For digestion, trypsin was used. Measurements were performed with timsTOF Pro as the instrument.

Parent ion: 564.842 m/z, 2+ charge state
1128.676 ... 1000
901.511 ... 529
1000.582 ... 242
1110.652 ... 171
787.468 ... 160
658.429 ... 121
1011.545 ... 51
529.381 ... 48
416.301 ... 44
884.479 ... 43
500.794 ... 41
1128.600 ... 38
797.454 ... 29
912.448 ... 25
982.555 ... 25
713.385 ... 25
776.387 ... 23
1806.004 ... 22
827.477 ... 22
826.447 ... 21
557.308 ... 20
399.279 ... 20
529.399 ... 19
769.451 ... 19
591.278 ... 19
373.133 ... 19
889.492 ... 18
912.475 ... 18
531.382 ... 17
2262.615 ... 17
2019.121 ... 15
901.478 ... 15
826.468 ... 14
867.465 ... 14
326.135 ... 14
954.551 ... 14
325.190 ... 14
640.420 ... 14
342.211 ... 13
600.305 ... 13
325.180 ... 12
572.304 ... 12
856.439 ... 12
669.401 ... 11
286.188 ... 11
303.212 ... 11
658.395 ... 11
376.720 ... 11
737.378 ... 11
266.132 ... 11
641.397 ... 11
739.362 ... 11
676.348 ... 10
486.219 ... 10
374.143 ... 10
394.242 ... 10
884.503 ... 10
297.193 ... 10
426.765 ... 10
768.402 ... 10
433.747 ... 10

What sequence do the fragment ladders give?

The precursor at m/z 564.842, charge 2+, has a neutral mass of 1127.669 Da.

y ions read from the C-terminal end; the starting point is water plus a proton (19.018):
y2 303.212: +284.194 = tentatively K + R, order unknown
y3 416.301: +113.089 = L/I
y4 529.381: +113.080 = L/I
y5 658.429: +129.048 = E
y6 787.468: +129.039 = E
y7 901.511: +114.043 = N
y8 1000.582: +99.071 = V
The gap from the last y ion to the whole peptide (MH+) is 128.09, which corresponds to K

For the b series, read from the N-terminus and start from a proton (1.007):
b 342.211: +341.204 = unidentified residues
b 600.305: +258.094 = a gap consistent with E + E
b 713.385: +113.080 = L/I
b 826.468: +113.083 = L/I
b 954.551: +128.083 = K
From the last b ion to the whole peptide (MH+, less water): 156.12 = R

The match is the peptide KVNEEILKR. Its calculated mass is 1127.666 Da. The masses do not tell L from I, so that choice is not read from the ladders.

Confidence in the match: 99%
Assigned peaks: 303.212 = y(2), 416.301 = y(3), 529.381 = y(4), 658.429 = y(5), 787.468 = y(6), 394.242 = y(6)^2+, 901.511 = y(7), 1000.582 = y(8), 500.794 = y(8)^2+, 342.211 = b(3), 600.305 = b(5), 713.385 = b(6), 826.468 = b(7), 954.551 = b(8), 286.188 = y(2)-NH3, 399.279 = y(3)-NH3, 640.420 = y(5)-H2O, 641.397 = y(5)-NH3, 769.451 = y(6)-H2O, 884.479 = y(7)-NH3, 982.555 = y(8)-H2O, 325.190 = b(3)-NH3, 572.304 = a(5), 1128.676 = p, 373.133 = int NEE, 486.219 = int NEEI